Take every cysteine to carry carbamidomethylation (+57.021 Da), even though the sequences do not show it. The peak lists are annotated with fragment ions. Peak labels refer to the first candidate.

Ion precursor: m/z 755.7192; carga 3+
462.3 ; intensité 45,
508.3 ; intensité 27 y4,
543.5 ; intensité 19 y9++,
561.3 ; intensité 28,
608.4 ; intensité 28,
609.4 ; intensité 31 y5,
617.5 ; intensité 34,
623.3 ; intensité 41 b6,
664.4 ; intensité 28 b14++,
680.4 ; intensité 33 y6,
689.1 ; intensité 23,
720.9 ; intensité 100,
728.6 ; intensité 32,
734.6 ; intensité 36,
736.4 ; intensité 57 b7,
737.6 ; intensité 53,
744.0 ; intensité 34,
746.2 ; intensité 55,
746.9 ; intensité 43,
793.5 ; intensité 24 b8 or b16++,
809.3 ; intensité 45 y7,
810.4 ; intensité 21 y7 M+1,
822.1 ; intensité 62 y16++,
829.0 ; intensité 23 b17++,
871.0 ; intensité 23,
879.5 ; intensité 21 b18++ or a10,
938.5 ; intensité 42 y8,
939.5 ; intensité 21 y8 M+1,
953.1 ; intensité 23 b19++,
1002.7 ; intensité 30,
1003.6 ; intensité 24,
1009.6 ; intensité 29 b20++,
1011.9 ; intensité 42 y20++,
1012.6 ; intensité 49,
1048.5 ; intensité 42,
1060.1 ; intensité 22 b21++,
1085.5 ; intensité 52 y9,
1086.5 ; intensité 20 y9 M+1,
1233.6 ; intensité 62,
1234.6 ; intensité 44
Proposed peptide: NKPLAVIGGGDSAM(ox)EEATFLTK (99%)
Modifications: oxidation on M14 | Theoretical neutral mass: 2264.1358 Da | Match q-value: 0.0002 | Measured neutral mass: 2264.136 Da

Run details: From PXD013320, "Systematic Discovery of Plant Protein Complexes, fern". Organism(s): Ceratopteris richardii. Conditions of this sample: run type: fraction series; material: frond extract; extract: native extract, size exclusion chromatography. Cleavage enzyme: trypsin. Tandem mass spectra were obtained on Orbitrap Fusion. Fragment tolerance: 0.5 m/z.